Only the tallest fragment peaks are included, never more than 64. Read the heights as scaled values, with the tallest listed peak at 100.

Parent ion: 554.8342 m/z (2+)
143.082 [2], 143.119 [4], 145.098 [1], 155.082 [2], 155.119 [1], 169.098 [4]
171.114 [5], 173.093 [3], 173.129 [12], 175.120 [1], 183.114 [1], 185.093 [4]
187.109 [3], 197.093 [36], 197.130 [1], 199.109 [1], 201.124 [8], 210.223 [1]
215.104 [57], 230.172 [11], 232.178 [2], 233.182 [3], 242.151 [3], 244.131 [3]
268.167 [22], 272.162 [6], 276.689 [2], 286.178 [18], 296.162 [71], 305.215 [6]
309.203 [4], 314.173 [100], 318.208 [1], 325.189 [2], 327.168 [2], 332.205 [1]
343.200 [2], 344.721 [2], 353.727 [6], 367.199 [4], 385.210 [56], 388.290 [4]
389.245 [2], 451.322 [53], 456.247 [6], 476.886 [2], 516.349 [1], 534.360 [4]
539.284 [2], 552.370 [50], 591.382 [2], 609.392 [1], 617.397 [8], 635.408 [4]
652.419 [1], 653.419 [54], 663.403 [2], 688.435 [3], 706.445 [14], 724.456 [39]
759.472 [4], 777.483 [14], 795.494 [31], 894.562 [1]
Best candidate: [Acetyl]-ATVAATTK[TMTpro] [99%]
Formula: C42[13C]7H86N10[15N]2O16
Precursor error: +7.0 ppm
Matched intensity: 88%
Bonds covered: 6 of 7
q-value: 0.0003
From protein: RuvB-like 2 (Ruvbl2, Q9WTM5)
Location: 2-9
Species: Mus musculus
Fragment annotation:
143.082 [2] internal AA, 143.119 [4] internal VA-CO, 145.098 [1] internal AT-CO, 155.082 [2] internal AT-H2O, 155.119 [1] ?, 169.098 [4] ?
171.114 [5] internal VA, 173.093 [3] internal AT, 173.129 [12] internal TV-CO, 175.120 [1] ?, 183.114 [1] internal TV-H2O, 185.093 [4] ?
187.109 [3] a2+, 197.093 [36] b2-H2O+, 197.130 [1] ?, 199.109 [1] ?, 201.124 [8] internal TV, 210.223 [1] ?
215.104 [57] b2+, 230.172 [11] ?, 232.178 [2] ?, 233.182 [3] ?, 242.151 [3] internal VAA, 244.131 [3] internal AAT
268.167 [22] ?, 272.162 [6] internal TVA, 276.689 [2] ?, 286.178 [18] a3+, 296.162 [71] b3-H2O+, 305.215 [6] intact tag
309.203 [4] ?, 314.173 [100] b3+, 318.208 [1] ?, 325.189 [2] ?, 327.168 [2] ?, 332.205 [1] ?
343.200 [2] internal TVAA, 344.721 [2] ?, 353.727 [6] y4-H2O++, 367.199 [4] b4-H2O+, 385.210 [56] b4+, 388.290 [4] ?
389.245 [2] y5-H2O++, 451.322 [53] y1+, 456.247 [6] b5+, 476.886 [2] ?, 516.349 [1] ?, 534.360 [4] y2-H2O+
539.284 [2] b6-H2O+, 552.370 [50] y2+, 591.382 [2] ?, 609.392 [1] ?, 617.397 [8] ?, 635.408 [4] y3-H2O+
652.419 [1] ?, 653.419 [54] y3+, 663.403 [2] ?, 688.435 [3] ?, 706.445 [14] y4-H2O+, 724.456 [39] y4+
759.472 [4] ?, 777.483 [14] y5-H2O+, 795.494 [31] y5+, 894.562 [1] y6+

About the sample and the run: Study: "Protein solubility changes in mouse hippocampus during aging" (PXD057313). Sample: Mus musculus. Experimental condition: run type: fraction series; material: hippocampus; fraction: 27. The sample was digested using trypsin. The measurements used Orbitrap Exploris 480 as the mass spectrometer and HCD for fragmentation.